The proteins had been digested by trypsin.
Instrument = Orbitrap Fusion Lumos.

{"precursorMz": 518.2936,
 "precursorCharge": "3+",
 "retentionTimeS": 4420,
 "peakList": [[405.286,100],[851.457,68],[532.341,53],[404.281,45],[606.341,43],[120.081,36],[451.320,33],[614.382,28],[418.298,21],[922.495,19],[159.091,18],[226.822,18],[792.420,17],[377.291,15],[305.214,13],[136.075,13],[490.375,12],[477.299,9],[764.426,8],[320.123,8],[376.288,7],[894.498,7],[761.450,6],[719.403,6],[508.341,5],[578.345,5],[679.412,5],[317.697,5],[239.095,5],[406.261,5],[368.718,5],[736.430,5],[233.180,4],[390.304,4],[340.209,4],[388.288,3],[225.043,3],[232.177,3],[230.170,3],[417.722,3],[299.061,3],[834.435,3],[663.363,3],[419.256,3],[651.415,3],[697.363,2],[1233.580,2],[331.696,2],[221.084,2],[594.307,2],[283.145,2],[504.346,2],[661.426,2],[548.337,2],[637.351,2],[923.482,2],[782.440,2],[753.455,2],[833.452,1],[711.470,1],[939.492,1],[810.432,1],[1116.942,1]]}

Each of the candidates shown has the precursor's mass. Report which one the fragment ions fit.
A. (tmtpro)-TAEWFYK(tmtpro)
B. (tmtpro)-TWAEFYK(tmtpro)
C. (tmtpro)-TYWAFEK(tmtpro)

Best fit: A
Matched b and y ion counts: 8 for A, 6 for B and 2 for C.

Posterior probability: 98%
Annotated peaks: {"Imm-F": 120.081, "Imm-Y": 136.075, "Imm-W": 159.091, "whole tag": 305.214, "b1": 406.261, "y1": 451.320, "b2": 477.299, "a3": 578.345, "b3": 606.341, "y2": 614.382, "y3": 761.450, "a4": 764.426, "b4": 792.420, "b5": 939.492}